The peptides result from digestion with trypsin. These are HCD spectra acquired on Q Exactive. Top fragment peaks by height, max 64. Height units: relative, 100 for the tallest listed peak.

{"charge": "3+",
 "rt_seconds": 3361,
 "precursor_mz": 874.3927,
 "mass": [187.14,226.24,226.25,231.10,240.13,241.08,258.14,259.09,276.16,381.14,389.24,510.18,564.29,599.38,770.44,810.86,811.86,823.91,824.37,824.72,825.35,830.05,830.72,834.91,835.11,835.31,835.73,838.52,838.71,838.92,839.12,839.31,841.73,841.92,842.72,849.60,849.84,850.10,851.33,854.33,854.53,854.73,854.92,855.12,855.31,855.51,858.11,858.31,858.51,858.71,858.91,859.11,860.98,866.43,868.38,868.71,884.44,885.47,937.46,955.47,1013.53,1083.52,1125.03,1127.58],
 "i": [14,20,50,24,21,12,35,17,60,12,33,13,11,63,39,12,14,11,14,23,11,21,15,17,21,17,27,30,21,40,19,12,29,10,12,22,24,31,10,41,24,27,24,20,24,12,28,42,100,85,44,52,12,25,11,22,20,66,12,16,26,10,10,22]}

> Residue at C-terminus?
Lysine, i.e. K.

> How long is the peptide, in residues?
Residue count: 23.

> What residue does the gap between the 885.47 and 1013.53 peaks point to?
Observed difference: 128.06. Matching residue: glutamine (Q). Residue mass: 128.06.

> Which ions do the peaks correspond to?
y2: 276.16
y3: 389.24
y5: 599.38
y7: 770.44
y8: 885.47
y9: 1013.53
y10: 1127.58
y10^2: 564.29
b2: 259.09
b8: 884.44
b9: 955.47
b10: 1083.52
y2-18: 258.14
y14-17^2: 825.35
b2-18: 241.08
b8-18: 866.43
b9-18: 937.46
a2: 231.10
precursor-98^3: 841.73
precursor-18^3: 868.38
precursor-17^3: 868.71

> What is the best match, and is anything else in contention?
EEGTEKPIAQS[+79.9663]DENQDGNPLIEK, 99%